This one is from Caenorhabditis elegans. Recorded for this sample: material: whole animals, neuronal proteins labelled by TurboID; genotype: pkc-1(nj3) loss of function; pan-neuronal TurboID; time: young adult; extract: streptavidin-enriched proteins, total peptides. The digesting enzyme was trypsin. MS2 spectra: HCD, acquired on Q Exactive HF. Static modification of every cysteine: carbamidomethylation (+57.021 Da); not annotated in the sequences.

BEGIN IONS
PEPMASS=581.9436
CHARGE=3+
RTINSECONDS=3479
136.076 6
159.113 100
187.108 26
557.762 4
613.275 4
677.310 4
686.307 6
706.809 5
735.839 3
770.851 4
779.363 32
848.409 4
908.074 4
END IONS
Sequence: SVSVEQHEDSDRVEK (90%)
Calculated mass: 1742.8071 Da
Explained intensity: 93%
Bonds covered: 5 of 14
Taxon: Caenorhabditis elegans
Measured neutral mass: 1742.809 Da
Assigned peaks:
- y7, 848.41
- y9^2, 557.76
- y11^2, 686.31
- y12^2, 735.84
- y13^2, 779.36
- b2, 187.11
- y11-H2O^2, 677.31
- y13-NH3^2, 770.85
- b6-NH3, 613.28
- a2, 159.11